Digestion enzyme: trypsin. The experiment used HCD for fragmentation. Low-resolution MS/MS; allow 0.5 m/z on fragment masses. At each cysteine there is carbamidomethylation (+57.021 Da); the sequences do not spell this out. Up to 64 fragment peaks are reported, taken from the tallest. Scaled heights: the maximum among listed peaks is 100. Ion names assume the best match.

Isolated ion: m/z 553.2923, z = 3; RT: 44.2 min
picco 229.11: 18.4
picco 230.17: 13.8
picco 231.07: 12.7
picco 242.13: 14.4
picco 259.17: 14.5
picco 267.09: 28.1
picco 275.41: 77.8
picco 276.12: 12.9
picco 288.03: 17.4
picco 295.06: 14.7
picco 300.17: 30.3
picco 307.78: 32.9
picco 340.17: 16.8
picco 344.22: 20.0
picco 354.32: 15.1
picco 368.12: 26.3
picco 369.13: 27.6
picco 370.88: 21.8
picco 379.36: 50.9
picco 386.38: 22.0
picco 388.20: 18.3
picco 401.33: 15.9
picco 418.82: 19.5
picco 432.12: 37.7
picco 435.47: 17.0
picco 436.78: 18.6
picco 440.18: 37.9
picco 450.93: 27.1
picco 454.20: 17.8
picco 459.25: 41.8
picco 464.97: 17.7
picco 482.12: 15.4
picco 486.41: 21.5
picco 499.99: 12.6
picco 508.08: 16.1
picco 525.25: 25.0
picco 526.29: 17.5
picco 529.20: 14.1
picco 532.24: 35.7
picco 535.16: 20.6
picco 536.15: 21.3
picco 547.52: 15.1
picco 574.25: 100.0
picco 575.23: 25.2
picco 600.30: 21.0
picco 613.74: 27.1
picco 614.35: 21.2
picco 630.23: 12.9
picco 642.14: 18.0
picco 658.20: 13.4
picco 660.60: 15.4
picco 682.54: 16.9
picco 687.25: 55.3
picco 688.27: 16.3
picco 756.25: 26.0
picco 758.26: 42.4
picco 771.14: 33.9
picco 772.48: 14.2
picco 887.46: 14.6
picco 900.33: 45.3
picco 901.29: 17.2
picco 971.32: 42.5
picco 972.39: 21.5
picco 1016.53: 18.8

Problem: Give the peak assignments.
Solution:
  388.20 y3 +LKK
  459.25 y4 +A
  574.25 y5 +D
  687.25 y6 +L
  344.22 y6²⁺
  758.26 y7 +A
  379.36 y7²⁺
  887.46 y8 +E
  1016.53 y9 +E
  613.74 y11²⁺ +PI
  682.54 y12²⁺ +H
  295.06 b2 +M(+15.99)F
  432.12 b3 +H
  529.20 b4 +P
  642.14 b5 +I
  771.14 b6 +E
  386.38 b6²⁺
  900.33 b7 +E
  450.93 b7²⁺
  971.32 b8 +A
  486.41 b8²⁺
  600.30 b10²⁺ +LD
  267.09 a2
  756.25 b13²⁺ or y13²⁺
  547.52 p-H2O³⁺
  575.23 y5 13C
  688.27 y6 13C
  901.29 b7 13C
  972.39 b8 13C

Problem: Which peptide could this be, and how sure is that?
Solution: M(+15.99)FHPIEEALDALKK
Confidence: 0.99
Other candidates: -

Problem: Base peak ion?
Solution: m/z: 574.25 | Ion: y5 | Description: the last 5 residues (DALKK), charge 1+

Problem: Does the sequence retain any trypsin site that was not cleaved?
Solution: Count: 1. Location: after K13.